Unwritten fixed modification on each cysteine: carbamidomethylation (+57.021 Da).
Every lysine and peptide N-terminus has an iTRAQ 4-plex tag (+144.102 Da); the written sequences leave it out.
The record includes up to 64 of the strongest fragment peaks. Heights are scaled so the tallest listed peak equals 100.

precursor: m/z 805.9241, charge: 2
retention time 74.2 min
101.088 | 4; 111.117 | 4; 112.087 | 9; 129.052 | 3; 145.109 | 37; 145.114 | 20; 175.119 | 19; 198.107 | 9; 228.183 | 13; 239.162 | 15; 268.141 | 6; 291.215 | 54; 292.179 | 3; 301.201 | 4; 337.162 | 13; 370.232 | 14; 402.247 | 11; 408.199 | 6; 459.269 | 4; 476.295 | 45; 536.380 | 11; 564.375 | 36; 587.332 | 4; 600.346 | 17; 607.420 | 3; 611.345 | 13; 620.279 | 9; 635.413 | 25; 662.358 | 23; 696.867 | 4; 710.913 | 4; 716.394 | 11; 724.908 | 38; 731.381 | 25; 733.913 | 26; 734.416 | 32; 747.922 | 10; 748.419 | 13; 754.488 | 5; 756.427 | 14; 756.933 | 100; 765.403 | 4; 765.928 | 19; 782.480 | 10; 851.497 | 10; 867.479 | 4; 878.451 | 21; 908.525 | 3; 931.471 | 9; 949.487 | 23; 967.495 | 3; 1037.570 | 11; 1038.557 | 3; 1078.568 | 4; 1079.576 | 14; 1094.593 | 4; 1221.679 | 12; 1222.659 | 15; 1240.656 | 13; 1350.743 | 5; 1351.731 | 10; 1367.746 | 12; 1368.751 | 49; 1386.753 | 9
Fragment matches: 145.109 (whole tag) | 291.215 (y1) | 292.179 (b1) | 402.247 (y2-NH3) | 459.269 (y3-NH3) | 476.295 (y3) | 536.380 (a2) | 564.375 (b2) | 587.332 (y4-H2O) | 607.420 (a3) | 611.345 (y9-H3PO4^2+) | 635.413 (b3) | 662.358 (y5) | 731.381 (y6-H3PO4) | 754.488 (a4) | 756.933 (prec-H3PO4^2+) | 782.480 (b4) | 851.497 (b5-H3PO4) | 878.451 (y7-H3PO4) | 908.525 (b6-H3PO4) | 931.471 (b5-H2O) | 949.487 (b5) | 1037.570 (b7-H3PO4) | 1094.593 (b8-H3PO4) | 1221.679 (y9-H3PO4) | 1222.659 (b9-H3PO4)
Candidate: FKAFS(+79.97)GEGQK
P(correct): 90%
Modifications: phosphorylation on S5; Formula: C62[13C]9H112N16[15N]3O21P; Monoisotopic mass: 1609.8231 Da; Error: +6.6 ppm; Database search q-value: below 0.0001; Taxon: Mus musculus; Observed mass: 1609.834 Da; Stretches of unproven order: G6-E7, G8-Q9

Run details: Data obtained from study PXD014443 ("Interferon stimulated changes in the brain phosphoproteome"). The specimen is from Mus musculus. Sample conditions: material: primary astrocytes; extract: singly phosphorylated peptides; fraction: 2. Digest: trypsin. The peptides were measured on Q Exactive.